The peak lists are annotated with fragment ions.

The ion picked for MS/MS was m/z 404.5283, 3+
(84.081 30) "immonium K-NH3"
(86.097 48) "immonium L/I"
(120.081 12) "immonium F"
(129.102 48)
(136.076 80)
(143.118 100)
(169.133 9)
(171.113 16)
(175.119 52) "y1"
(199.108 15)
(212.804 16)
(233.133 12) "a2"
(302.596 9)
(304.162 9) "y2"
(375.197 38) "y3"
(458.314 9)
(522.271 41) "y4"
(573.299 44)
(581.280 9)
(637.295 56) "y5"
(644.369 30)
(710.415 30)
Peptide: M(ox)LGEKDFAER
Confidence in the match: 0.99
Mods: oxidation on M1
Elemental formula: C51H82N14O18S
Error: -1.8 ppm
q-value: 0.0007
Protein match: Glutamate--tRNA ligase (gltX, A0A4Y4B246)
Position in protein: 344-353
Measured neutral mass: 1210.563 Da
Order not shown by the fragments: M1-K5

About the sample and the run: Species sampled: Microbacterium sp. Sample details: strain: Viu2A. Proteolytic enzyme: trypsin. The instrument used was Q Exactive HF.